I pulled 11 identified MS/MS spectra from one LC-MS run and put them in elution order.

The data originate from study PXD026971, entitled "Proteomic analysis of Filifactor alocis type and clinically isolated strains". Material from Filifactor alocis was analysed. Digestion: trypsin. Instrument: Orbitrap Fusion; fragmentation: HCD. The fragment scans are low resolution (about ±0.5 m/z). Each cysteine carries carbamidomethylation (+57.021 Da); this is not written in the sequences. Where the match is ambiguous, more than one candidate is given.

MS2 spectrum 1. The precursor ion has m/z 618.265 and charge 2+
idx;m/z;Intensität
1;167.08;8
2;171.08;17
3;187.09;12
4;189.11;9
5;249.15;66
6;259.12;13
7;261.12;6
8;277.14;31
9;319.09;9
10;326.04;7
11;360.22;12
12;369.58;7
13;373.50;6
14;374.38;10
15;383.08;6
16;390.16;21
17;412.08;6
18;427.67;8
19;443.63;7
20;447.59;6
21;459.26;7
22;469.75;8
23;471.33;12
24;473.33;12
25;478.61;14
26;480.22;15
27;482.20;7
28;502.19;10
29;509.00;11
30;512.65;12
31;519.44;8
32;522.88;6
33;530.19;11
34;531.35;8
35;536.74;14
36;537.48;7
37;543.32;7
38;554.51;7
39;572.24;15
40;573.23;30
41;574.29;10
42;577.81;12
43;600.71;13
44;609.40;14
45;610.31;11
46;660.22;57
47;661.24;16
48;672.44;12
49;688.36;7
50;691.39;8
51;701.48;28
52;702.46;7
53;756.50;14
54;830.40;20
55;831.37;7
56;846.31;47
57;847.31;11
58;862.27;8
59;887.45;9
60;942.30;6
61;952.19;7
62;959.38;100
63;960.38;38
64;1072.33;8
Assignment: M(+15.99)ELGEPDESGR, 99%
Peak labels:
mz,ion
249.15,a2
259.12,b2-H2O
277.14,b2
319.09,y3
390.16,b3
471.33,y9-H2O++
480.22,y9++
609.40,precursor-H2O++
660.22,y6
661.24,y6 13C
846.31,y8
847.31,y8 13C
942.30,y9-NH3
959.38,y9
960.38,y9 13C

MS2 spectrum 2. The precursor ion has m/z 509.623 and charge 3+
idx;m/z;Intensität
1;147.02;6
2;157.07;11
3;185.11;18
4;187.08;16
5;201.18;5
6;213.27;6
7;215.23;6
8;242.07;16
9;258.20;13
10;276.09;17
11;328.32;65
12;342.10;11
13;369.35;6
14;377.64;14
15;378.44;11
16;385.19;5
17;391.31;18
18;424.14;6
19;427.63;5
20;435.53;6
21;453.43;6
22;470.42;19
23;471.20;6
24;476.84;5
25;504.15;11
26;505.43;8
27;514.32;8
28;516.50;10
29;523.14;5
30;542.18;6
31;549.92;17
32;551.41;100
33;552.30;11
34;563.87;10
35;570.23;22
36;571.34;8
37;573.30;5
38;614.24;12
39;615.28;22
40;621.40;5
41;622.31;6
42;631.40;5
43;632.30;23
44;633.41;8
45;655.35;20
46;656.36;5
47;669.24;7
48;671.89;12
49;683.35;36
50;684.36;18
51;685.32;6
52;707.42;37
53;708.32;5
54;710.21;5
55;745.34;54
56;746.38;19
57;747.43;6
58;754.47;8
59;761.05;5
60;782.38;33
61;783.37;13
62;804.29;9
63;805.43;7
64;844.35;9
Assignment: LADRNIVLQLDEK, 99%
Peak labels:
mz,ion
147.02,y1
157.07,a2
185.11,b2
276.09,y2
342.10,b6++
470.42,y8-H2O++
504.15,y4
570.23,b5
571.34,b5 13C
614.24,y5-H2O or y10++
615.28,y5-NH3
632.30,y5
633.41,y5 13C
671.89,y11++
683.35,b6
684.36,b6 13C
707.42,y12++
745.34,y6
746.38,y6 13C
782.38,b7
783.37,b7 13C
844.35,y7

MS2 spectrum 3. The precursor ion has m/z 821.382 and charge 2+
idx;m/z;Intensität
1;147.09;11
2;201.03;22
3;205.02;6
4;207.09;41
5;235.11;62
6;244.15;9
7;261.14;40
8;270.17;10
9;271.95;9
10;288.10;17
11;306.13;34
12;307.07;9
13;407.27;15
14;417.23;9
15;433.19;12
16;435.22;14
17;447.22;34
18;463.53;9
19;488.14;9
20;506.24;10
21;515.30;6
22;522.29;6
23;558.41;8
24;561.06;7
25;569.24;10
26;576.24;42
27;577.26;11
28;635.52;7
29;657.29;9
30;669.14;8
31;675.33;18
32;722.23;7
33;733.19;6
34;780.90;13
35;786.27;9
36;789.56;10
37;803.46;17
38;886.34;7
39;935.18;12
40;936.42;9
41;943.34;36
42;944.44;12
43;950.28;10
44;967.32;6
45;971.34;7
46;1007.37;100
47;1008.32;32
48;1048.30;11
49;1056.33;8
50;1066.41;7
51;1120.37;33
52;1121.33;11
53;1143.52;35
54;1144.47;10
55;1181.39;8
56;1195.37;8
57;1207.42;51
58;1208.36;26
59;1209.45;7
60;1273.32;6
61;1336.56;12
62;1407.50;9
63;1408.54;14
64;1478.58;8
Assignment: YAAESLGM(+15.99)QVEWNK, 99%
Peak labels:
mz,ion
147.09,y1
207.09,a2
235.11,b2
244.15,y2-NH3
261.14,y2
288.10,b3-H2O
306.13,b3
407.27,a4
417.23,b4-H2O
435.22,b4
447.22,y3
522.29,b5
561.06,y9++
576.24,y4
577.26,y4 13C
657.29,y5-H2O
669.14,y11++
675.33,y5
786.27,y6-NH3
803.46,y6
950.28,y7 or b9-NH3
967.32,b9
1007.37,y8
1008.32,y8 13C
1066.41,b10
1120.37,y9
1121.33,y9 13C
1195.37,b11
1207.42,y10
1208.36,y10 13C
1336.56,y11
1407.50,y12
1478.58,y13 or b13-NH3

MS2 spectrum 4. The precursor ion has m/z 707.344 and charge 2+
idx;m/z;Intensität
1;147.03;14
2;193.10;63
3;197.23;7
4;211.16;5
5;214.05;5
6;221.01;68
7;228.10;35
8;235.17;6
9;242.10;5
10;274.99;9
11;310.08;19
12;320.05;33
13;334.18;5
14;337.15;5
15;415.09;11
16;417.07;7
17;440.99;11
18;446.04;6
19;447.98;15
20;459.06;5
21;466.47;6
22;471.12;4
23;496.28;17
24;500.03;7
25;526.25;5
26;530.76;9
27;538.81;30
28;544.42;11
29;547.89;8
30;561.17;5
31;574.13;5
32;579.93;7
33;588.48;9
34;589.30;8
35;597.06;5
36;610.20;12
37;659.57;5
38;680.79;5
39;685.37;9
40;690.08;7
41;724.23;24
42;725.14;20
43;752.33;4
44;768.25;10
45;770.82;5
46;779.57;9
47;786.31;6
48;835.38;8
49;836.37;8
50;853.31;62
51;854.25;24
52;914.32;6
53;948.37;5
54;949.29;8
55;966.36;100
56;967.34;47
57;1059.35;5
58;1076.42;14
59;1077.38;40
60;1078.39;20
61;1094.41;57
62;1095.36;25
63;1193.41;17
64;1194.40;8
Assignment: GYVQLENNWYK, 99%
Peak labels:
mz,ion
147.03,y1
193.10,a2
221.01,b2
310.08,y2
320.05,b3
447.98,b4
496.28,y3
538.81,y8-H2O++
547.89,y8++
561.17,b5
610.20,y4
724.23,y5
786.31,b7-H2O
835.38,y6-H2O
853.31,y6
854.25,y6 13C
948.37,y7-H2O
949.29,y7-NH3
966.36,y7
967.34,y7 13C
1076.42,y8-H2O or a9
1077.38,y8-NH3
1078.39,y8-NH3 13C
1094.41,y8
1095.36,y8 13C
1193.41,y9
1194.40,y9 13C

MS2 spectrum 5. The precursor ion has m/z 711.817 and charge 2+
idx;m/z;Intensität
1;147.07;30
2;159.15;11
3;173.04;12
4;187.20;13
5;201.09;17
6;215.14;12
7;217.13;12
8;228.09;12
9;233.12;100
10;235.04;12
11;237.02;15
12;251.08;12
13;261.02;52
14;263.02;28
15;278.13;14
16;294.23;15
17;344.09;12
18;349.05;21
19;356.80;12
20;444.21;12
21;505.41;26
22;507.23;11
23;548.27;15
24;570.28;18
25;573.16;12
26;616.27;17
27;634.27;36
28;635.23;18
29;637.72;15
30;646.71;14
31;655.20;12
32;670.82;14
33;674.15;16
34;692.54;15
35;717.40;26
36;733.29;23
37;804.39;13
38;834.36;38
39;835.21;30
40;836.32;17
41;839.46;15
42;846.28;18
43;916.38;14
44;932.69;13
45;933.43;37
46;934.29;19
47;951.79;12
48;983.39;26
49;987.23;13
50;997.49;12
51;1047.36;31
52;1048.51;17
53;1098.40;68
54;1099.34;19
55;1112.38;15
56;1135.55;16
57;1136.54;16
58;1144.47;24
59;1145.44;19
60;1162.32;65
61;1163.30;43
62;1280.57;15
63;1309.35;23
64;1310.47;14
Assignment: IFDNSEFM(+15.99)EFK, 99%
Peak labels:
mz,ion
147.07,y1
233.12,a2
261.02,b2
294.23,y2
570.28,y4
655.20,y10++
717.40,y5
846.28,y6
916.38,y7-NH3
933.43,y7
934.29,y7 13C
983.39,b8-NH3
1047.36,y8
1048.51,y8 13C
1112.38,b9-NH3
1144.47,y9-H2O
1145.44,y9-H2O 13C
1162.32,y9
1163.30,y9 13C
1309.35,y10
1310.47,y10 13C

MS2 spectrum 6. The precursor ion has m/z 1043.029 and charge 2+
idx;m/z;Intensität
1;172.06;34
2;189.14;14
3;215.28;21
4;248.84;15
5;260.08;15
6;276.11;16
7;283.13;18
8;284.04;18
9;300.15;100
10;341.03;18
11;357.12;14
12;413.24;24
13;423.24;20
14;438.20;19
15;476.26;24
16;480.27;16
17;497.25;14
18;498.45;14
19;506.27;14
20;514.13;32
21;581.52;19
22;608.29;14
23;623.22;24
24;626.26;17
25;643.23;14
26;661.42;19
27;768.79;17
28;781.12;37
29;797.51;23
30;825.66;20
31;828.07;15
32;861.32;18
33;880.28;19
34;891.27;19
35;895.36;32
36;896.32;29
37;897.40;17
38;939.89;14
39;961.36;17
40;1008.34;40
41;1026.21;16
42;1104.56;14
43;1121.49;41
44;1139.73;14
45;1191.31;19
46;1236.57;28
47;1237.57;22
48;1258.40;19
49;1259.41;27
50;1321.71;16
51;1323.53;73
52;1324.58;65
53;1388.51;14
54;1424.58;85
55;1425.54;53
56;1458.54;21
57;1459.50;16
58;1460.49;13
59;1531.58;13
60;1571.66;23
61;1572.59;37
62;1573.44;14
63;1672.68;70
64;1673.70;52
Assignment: GNQITFTSDILNGTFSIEK, 99%
Peak labels:
mz,ion
172.06,b2
276.11,y2
300.15,b3
413.24,b4
476.26,y4
497.25,b5-NH3
514.13,b5
623.22,y5
643.23,b6-H2O
781.12,y7
895.36,y8
1008.34,y9
1104.56,y10-NH3
1121.49,y10
1236.57,y11
1237.57,y11 13C
1323.53,y12
1324.58,y12 13C
1424.58,y13
1425.54,y13 13C
1571.66,y14
1672.68,y15
1673.70,y15 13C

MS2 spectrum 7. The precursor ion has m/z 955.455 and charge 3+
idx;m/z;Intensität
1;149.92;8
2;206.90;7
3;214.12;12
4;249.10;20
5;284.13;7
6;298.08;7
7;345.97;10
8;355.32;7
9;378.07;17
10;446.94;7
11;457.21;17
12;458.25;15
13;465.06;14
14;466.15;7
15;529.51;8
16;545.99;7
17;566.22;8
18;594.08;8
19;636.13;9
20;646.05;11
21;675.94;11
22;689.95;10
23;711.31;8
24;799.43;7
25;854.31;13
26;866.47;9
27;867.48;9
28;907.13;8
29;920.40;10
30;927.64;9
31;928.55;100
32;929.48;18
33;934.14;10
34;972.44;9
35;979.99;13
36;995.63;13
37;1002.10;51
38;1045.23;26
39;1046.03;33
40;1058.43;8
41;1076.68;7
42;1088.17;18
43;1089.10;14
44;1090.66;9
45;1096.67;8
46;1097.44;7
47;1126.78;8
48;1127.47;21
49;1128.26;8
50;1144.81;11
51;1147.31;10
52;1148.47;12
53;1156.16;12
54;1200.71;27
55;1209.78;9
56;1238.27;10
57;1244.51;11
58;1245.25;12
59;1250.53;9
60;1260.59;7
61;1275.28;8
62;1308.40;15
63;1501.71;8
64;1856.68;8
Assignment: TM(+15.99)ESFYSFPEGAIQLGHVFGDTSLSK, 90%
Peak labels:
mz,ion
249.10,b2
378.07,b3
446.94,b4-H2O
465.06,b4
545.99,y10++
594.08,b5-H2O
854.31,y8
928.55,y18++
1002.10,y19++
1045.23,y20++
1090.66,y10
1127.47,y21++
1147.31,y11
1200.71,y22++
1244.51,y23++
1250.53,b23-H2O++
1260.59,y12
1308.40,y24++
1501.71,y14

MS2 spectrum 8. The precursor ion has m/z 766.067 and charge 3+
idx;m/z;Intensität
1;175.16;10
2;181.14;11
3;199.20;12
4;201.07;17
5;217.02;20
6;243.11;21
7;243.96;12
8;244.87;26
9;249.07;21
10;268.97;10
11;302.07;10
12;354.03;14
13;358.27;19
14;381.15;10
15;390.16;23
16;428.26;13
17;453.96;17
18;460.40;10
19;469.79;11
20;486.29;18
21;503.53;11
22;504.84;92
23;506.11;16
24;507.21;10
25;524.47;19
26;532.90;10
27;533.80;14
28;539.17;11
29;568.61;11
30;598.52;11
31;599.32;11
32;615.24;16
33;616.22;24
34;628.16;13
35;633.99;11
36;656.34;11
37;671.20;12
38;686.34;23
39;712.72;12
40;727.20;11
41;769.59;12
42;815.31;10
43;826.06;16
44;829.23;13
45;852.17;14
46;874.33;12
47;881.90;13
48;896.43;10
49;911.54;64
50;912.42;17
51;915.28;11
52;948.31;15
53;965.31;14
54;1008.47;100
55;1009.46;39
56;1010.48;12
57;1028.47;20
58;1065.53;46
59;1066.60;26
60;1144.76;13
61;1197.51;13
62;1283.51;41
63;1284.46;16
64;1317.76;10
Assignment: DEIGAEVTVVSMGPPQAEVVLR, 99%
Peak labels:
mz,ion
175.16,y1
217.02,a2
244.87,b2
486.29,y4
504.84,y9++
615.24,y5 or b6
616.22,b12++
686.34,y6
815.31,b8
896.43,b9-H2O
911.54,y8
912.42,y8 13C
1008.47,y9
1009.46,y9 13C
1065.53,y10
1066.60,y10 13C
1283.51,y12
1284.46,y12 13C

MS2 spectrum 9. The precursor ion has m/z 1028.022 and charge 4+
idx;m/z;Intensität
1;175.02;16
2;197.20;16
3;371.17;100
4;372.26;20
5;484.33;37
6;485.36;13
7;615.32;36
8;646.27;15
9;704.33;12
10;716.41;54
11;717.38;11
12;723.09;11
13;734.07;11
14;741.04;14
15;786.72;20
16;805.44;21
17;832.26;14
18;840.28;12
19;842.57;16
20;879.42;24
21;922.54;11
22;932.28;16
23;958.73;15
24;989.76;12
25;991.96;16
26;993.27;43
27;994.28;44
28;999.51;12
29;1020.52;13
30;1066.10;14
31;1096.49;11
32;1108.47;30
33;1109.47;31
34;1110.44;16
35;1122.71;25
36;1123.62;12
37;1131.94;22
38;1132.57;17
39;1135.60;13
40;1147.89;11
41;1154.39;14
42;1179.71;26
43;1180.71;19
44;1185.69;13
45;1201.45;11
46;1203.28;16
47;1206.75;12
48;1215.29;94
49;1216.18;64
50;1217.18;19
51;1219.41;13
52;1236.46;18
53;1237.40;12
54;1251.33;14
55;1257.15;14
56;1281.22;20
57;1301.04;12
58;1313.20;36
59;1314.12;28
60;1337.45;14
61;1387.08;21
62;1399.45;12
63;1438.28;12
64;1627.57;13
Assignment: KTTIFTLGSADYTVEGVAM(+15.99)KLDAPVFTQDNYTMLPVR, 99%
Peak labels:
mz,ion
175.02,y1
371.17,y3
372.26,y3 13C
484.33,y4
485.36,y4 13C
615.32,y5
716.41,y6
717.38,y6 13C
786.72,b22+++
805.44,b7
879.42,y7
958.73,b27+++
993.27,y8
1020.52,b10
1108.47,y9
1131.94,b31+++
1135.60,b11
1179.71,b22++
1215.29,b23++
1236.46,y10
1237.40,y10 13C
1313.20,b25++
1387.08,b26++

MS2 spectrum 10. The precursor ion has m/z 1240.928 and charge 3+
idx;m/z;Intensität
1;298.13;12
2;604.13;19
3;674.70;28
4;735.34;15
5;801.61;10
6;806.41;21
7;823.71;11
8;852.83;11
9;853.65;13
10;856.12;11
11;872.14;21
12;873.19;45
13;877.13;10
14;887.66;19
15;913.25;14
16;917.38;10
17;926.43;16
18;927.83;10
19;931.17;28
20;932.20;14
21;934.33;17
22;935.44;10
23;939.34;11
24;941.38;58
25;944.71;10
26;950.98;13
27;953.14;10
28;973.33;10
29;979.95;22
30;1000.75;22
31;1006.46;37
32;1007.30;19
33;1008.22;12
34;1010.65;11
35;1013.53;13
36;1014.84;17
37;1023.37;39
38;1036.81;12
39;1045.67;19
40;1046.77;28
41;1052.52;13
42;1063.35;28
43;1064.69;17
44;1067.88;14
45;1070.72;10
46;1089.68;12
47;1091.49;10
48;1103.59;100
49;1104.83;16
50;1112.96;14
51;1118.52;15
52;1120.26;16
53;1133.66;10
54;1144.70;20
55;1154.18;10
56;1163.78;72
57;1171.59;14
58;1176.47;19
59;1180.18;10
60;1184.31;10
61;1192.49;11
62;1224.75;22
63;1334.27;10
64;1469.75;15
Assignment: VESVQEQDFFKPELPEGSLQEQLEQAMSDLNR, 90%
Peak labels:
mz,ion
298.13,b3-H2O
604.13,y5
735.34,y6
806.41,y7
934.33,y8
935.44,y8 13C
1023.37,y18++
1063.35,y9
1144.70,b20++
1176.47,y10
1192.49,y21++ or b10-NH3

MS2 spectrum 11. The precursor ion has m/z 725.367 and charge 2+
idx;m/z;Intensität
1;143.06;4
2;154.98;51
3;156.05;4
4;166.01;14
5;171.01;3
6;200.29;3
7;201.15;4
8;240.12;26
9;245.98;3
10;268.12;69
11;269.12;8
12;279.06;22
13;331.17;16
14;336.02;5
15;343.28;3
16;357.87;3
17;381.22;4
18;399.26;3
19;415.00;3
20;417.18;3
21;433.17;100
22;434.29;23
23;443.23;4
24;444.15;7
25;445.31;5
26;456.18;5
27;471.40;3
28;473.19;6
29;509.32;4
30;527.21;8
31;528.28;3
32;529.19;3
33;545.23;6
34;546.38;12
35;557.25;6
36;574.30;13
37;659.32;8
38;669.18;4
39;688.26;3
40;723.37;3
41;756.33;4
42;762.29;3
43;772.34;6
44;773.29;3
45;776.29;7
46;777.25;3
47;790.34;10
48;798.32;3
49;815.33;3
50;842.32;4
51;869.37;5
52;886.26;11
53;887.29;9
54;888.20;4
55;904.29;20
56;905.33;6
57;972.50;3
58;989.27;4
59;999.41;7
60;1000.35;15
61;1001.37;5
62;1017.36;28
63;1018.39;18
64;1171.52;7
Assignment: MAQLTGGMNIPGLF, 99%
Peak labels:
mz,ion
166.01,y1
279.06,y2
331.17,b3
336.02,y3
433.17,y4
434.29,y4 13C
444.15,b4
527.21,b5-H2O
529.19,y5-NH3
545.23,b5
546.38,y5
574.30,a6
659.32,b7
762.29,a8
772.34,b8-H2O
790.34,b8
886.26,b9-H2O
904.29,b9
999.41,b10-H2O
1000.35,b10-NH3
1001.37,b10-NH3 13C
1017.36,b10
1018.39,b10 13C
1171.52,b12